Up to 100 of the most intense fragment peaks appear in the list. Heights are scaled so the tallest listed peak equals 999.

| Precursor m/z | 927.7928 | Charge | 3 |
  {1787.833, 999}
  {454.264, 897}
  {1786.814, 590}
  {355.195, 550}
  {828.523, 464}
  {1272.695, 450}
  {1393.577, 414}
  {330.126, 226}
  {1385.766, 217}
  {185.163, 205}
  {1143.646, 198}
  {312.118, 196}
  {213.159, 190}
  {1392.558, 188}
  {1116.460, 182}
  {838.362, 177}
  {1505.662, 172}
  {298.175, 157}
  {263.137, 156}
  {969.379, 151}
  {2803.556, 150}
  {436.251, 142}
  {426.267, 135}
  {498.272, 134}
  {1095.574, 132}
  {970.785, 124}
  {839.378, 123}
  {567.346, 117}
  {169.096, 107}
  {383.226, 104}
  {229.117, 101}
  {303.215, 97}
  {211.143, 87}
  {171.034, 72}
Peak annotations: {"838.362": "y6", "969.379": "y7 +M", "1116.460": "y8 +F", "1392.558": "y10 +FE", "1505.662": "y11 +I", "1786.814": "y14 +PLA", "213.159": "b2 +IV", "185.163": "a2", "312.118": "internal EEA-H2O", "330.126": "internal EEA", "383.226": "internal PATI", "454.264": "internal PATIA"}
Suggested sequence: IVEEAPATIAPLAIFEFMEQC[Cysteinyl]AIR, 35%

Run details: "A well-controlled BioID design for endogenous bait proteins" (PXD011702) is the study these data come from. The analysed material came from Homo sapiens. Recorded for this sample: strain: HCT116; material: cells; treatment: doxorubicin and biotin; dose: doxorubicin 1 µM; biotin 50 µM; time: 24 h; medium: McCoy's 5A with dialyzed FBS; extract: streptavidin enrichment of biotinylated proteins. Proteolytic enzyme: trypsin. The instrument was Q Exactive. The peak lists were processed by MaxQuant, which moves fragments of known charge to their 1+ m/z.